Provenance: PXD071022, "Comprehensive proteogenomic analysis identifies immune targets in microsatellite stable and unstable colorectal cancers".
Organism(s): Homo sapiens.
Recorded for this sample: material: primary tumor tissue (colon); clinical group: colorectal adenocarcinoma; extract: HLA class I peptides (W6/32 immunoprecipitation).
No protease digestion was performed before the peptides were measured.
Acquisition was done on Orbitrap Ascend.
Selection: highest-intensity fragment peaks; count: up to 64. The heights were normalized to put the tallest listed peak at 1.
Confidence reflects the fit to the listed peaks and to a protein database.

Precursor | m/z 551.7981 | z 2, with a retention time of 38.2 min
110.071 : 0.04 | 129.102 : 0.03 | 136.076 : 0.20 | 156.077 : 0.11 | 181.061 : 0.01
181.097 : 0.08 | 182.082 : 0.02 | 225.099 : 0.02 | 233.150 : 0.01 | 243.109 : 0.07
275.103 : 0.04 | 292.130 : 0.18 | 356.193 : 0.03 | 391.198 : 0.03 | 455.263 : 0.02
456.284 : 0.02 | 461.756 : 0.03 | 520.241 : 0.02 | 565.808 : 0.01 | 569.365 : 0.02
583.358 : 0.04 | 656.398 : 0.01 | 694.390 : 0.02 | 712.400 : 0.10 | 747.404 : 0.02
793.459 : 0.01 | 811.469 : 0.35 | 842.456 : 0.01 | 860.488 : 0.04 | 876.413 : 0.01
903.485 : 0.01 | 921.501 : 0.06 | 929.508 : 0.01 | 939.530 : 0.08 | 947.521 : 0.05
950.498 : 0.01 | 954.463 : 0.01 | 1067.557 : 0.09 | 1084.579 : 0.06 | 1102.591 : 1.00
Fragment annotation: 156.077 = y1 +H, 243.109 = y2 +S, 356.193 = y3 +I, 455.263 = y4 +V, 583.358 = y5 +K, 712.400 = y6 +E, 811.469 = y7 +V, 939.530 = y8 +Q, 292.130 = b2 +YQ, 391.198 = b3 +V, 520.241 = b4 +E, 747.404 = b6 +KV, 860.488 = b7 +I, 947.521 = b8 +S, 225.099 = y2-H2O, 694.390 = y6-H2O, 793.459 = y7-H2O, 461.756 = y8-NH3 2+, 275.103 = b2-NH3, 929.508 = b8-H2O, 1102.591 = prec, 456.284 = int(VEKV), 110.071 = imm(H), 136.076 = imm(Y)
Best hit: YQVEKVISH
Confidence in the match: confident
Elemental formula: C50H79N13O15 | Precursor mass error: -0.2 ppm | Explained intensity: 84% | Cleavages seen: 8 of 8 | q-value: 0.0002 | Protein's organism: Homo sapiens | Precursor neutral mass: 1101.582 Da | Residues the ladder does not order: none